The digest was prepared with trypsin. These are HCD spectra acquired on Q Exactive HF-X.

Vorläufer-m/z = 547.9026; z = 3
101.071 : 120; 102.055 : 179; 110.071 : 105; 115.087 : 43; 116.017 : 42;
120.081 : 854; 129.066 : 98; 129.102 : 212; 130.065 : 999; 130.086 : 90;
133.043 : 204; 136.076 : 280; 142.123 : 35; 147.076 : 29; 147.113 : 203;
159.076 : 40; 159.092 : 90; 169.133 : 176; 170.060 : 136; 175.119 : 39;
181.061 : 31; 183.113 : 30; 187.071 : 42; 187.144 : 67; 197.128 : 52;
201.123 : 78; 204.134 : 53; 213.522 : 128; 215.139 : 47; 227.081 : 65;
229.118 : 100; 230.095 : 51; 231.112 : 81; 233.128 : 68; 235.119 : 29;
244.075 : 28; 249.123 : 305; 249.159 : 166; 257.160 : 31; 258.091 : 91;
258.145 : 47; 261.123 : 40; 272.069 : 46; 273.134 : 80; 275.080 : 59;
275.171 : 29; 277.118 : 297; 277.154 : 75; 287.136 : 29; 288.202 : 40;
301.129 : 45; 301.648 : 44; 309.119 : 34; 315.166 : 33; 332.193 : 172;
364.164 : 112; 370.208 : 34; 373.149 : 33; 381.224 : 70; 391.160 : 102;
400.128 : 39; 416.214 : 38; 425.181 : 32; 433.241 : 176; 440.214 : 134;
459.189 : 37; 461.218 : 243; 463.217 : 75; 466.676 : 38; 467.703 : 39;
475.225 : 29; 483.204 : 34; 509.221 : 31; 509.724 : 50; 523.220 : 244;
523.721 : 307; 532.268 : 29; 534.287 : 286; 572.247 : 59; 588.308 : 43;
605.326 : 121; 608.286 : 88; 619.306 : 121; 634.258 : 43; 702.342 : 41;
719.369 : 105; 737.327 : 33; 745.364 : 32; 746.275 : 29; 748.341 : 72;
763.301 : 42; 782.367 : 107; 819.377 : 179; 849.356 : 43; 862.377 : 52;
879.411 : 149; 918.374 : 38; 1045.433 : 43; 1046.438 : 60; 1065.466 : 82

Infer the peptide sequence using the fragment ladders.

Given a precursor m/z of 547.9026 and a charge of 3+, the neutral mass equals 1640.686 Da.

y ions: C-terminus first, starting mass water plus a proton (19.018):
y1 147.113: +128.095 = K
y2 275.171: +128.058 = Q
y3 332.193: +57.022 = G
y4 433.241: +101.048 = T
y5 534.287: +101.046 = T
y6 605.326: +71.039 = A
y7 719.369: +114.043 = N
y8 879.411: +160.042 = C(+57.02)
y10 1065.466: +186.055 = possibly A + D, or E + G
Whole peptide (MH+) minus the last y ion: 576.23 = an unresolved gap

b series, reading in from the N-terminus, initial value a proton (1.007):
b2 277.118: +276.111 = possibly E + F
b3 391.160: +114.042 = N
b5 634.258: +243.098 = possibly D + Q, or E + N, or G + W
b6 763.301: +129.043 = E

Across the two ladders, b 391.160 to the complement of y 1065.466: 186.07 = W
Across the two ladders, b 634.258 to the complement of y 1065.466: 57.02 = G

These steps get as far as (276.111 Da)NWGEC[+57.0215]NATTGQK, leaving the gaps open.

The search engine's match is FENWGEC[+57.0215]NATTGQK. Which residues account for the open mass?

FE accounts for the 276.111 gap (calc. 276.111).
The whole peptide comes to 1640.689 Da, against 1640.686 measured.

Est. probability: 0.99
Interpreted peaks: 101.07 immonium Q | 102.06 immonium E | 120.08 immonium F | 129.10 y1-H2O | 130.09 y1-NH3 | 133.04 immonium C(cam) | 147.11 y1 | 159.09 immonium W | 249.12 a2 | 257.16 y2-H2O | 258.15 y2-NH3 | 275.17 y2 | 277.12 b2 | 287.14 internal NAT | 315.17 y3-NH3 | 332.19 y3 | 373.15 b3-H2O | 391.16 b3 | 416.21 y4-NH3 | 433.24 y4 | 534.29 y5 | 605.33 y6 | 634.26 b5 | 702.34 y7-NH3 | 719.37 y7 | 746.28 b6-NH3 | 763.30 b6 | 862.38 y8-NH3 | 879.41 y8 | 1065.47 y10
Further peaks fit a co-eluting peptide: YLAC[+57.0215]LDANR [z=2] - 175.12 y1 | 277.15 b2 | 475.23 y4 | 588.31 y5 | 748.34 y6 | 819.38 y7